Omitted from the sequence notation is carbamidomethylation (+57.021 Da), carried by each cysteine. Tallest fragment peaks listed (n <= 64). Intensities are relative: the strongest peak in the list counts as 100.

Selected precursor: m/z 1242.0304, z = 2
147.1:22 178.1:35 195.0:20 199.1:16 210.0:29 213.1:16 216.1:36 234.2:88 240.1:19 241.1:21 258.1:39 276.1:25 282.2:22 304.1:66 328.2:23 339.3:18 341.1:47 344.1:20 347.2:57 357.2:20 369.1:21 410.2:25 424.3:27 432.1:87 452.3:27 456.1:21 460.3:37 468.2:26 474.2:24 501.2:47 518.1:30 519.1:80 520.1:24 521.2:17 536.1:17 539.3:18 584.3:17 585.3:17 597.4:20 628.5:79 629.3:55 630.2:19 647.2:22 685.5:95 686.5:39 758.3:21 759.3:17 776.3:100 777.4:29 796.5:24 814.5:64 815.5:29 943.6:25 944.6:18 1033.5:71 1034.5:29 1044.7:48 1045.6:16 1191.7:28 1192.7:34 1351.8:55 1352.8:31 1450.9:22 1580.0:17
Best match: CCQSQ(-17.03)EQEVCFTEEGPALISK - 40%; or CCQ(-17.03)SQEQEVCFTEEGPALISK - 35%
Positional isomers that this scan does not fully resolve.
Ions assigned for the leading candidate: {"y(1)": 147.1, "y(2)": 234.2, "y(3)": 347.2, "b(3)-NH3": 432.1, "y(4)": 460.3, "b(4)-H2O": 518.1, "b(4)-NH3": 519.1, "b(4)-NH3 isotope": 520.1, "b(4)": 536.1, "y(6)": 628.5, "b(5)": 647.2, "y(7)": 685.5, "y(7) isotope": 686.5, "b(6)-H2O": 758.3, "b(6)": 776.3, "b(6) isotope": 777.4, "y(8)-H2O": 796.5, "y(8)": 814.5, "y(8) isotope": 815.5, "y(9)": 943.6, "y(9) isotope": 944.6, "b(8)": 1033.5, "b(8) isotope": 1034.5, "y(10)": 1044.7, "y(10) isotope": 1045.6, "y(11)": 1191.7, "y(12)": 1351.8, "y(12) isotope": 1352.8, "y(13)": 1450.9}

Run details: The proteins had been digested by trypsin. Frag. method: HCD. Fragment m/z values are accurate only to about 0.5.